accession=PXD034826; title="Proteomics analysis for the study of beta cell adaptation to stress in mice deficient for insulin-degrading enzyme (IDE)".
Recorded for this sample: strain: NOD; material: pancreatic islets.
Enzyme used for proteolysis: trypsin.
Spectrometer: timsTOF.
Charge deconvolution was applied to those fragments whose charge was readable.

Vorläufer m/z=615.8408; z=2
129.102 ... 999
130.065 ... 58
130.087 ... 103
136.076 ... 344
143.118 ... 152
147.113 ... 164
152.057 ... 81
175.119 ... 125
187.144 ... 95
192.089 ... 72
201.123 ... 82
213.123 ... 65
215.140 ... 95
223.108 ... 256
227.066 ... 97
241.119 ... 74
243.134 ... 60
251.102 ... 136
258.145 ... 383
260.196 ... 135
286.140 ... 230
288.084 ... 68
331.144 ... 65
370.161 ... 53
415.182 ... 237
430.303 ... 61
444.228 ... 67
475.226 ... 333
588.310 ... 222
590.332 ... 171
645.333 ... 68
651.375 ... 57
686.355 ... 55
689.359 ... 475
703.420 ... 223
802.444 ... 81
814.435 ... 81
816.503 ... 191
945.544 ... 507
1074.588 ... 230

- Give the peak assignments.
  129.102 [a1]; 945.544 [y8]; 258.145 [a2]; 415.182 [b3]; 286.140 [b2]; 1074.588 [y9]; 703.420 [y6]; 816.503 [y7]; 590.332 [y5]; 147.113 [y1]; 260.196 [y2]; 130.087 [y1-NH3]; 215.140 [internal EI-CO]; 444.228 [internal IIC[Carbamidomethyl]G]; 331.144 [internal IC[Carbamidomethyl]G]; 430.303 [y4]; 243.134 [internal EI]

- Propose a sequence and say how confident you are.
  [Carbamidomethyl]-VEEIIC[Carbamidomethyl]GLIK [85%]; alternatively something else [15%]

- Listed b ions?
  b2 and b3.

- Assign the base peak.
  m/z 129.102 is assigned as a1, that is, the first residue (V), charge 1+, minus CO.